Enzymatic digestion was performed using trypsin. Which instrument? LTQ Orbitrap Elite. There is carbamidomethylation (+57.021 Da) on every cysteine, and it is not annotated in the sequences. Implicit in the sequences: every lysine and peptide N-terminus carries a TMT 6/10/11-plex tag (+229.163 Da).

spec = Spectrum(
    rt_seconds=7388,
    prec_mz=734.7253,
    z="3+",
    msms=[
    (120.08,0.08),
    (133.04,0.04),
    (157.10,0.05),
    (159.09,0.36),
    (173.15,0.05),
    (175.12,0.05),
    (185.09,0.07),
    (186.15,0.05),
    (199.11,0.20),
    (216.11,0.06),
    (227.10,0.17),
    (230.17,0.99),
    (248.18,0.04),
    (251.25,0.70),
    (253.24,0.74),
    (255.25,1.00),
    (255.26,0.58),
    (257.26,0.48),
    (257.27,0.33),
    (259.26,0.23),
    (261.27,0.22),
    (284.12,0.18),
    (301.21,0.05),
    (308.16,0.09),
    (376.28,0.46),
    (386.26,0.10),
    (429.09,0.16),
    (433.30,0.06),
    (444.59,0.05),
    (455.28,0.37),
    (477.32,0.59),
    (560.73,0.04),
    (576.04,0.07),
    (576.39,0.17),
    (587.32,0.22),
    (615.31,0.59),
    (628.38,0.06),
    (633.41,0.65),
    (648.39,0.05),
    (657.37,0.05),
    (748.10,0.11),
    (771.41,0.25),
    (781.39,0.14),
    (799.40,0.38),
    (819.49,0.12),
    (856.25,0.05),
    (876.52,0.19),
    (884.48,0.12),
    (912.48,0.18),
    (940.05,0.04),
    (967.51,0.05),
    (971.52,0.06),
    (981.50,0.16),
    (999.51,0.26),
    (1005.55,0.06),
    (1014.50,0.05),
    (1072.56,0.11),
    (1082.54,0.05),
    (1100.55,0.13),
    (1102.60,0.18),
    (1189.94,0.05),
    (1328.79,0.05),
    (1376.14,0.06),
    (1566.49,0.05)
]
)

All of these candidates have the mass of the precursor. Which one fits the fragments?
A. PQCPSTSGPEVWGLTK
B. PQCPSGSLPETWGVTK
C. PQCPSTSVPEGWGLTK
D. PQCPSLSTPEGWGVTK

Candidate D: PQCPSLSTPEGWGVTK. Per candidate, the matched b and y ions number 5 for A, 8 for B, 5 for C and 14 for D.

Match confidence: secure, 99%
Interpreted peaks:
tag ion 230.17
y4 633.41
b3 615.31
y2 477.32
y1 376.28
b5 799.40
b2 455.28
imm. W 159.09
b7 999.51
a5 771.41
a3 587.32
y6 876.52
PEG internal 284.12
b6 912.48
y8 1102.60
y3 576.39
b7-H2O 981.50
b5-H2O 781.39
b8 1100.55
a6 884.48
y5 819.49
a7 971.52
y7 1005.55
b8-H2O 1082.54
imm. C(cam) 133.04